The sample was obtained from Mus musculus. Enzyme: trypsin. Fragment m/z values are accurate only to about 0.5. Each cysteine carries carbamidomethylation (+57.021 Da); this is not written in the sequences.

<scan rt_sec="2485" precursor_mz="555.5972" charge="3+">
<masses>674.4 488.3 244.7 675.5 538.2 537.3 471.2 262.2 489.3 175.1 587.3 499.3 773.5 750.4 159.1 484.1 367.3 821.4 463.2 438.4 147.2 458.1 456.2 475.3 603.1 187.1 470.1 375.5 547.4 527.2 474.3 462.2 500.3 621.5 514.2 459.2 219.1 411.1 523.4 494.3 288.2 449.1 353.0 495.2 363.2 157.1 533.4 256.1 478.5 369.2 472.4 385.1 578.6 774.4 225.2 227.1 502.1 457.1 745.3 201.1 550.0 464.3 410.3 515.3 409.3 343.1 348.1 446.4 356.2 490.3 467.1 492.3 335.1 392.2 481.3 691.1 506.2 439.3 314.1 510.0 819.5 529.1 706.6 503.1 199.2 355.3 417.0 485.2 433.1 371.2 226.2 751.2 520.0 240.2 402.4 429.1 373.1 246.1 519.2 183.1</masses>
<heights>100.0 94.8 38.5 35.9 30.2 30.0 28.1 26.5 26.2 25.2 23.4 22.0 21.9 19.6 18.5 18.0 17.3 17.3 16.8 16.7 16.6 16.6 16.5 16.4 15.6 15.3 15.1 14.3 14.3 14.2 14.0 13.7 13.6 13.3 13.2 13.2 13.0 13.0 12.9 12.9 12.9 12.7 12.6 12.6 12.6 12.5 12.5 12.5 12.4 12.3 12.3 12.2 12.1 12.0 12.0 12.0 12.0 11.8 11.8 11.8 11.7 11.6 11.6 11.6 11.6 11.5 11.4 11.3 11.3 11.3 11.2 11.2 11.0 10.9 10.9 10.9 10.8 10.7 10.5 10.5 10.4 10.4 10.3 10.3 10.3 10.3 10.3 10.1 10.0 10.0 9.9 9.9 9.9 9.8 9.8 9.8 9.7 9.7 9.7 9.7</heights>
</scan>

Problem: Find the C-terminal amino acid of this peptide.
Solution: Arginine (R).

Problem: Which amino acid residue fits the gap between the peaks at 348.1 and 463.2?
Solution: Here the gap is 115.1, a match for aspartate (D) with its residue mass of 115.0.

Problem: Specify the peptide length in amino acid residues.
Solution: Residues: 16.

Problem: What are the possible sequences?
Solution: FAEDSAEAAVSVPESR
Confidence: 0.99

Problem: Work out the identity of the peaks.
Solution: y1 +R 175.1 | y2 +S 262.2 | y4 +PE 488.3 | y4 2+ 244.7 | y5 +V 587.3 | y6 +S 674.4 | y7 +V 773.5 | b2 +FA 219.1 | b3 +E 348.1 | b4 +D 463.2 | b8 821.4 | y1-H2O 157.1 | y4-NH3 471.2 | b2-H2O 201.1 | b7 or y15-H2O 2+ 750.4 | y4-NH3 iso1 472.4 | y4 iso1 489.3 | y6 iso1 675.5 | y7 iso1 774.4

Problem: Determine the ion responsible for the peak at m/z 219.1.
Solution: Peak m/z 219.1 -> b2: the first 2 residues (FA), charge 1+.

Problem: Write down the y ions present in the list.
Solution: y1, y2, y4, y5, y6 and y7.

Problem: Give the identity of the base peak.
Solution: m/z 674.4 is assigned as y6, that is, the last 6 residues (SVPESR), charge 1+.

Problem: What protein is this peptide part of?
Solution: UPF0688 protein C1orf174 homolog (Q80WR5), residues 96 to 111; number of other genes with the same peptide: 1.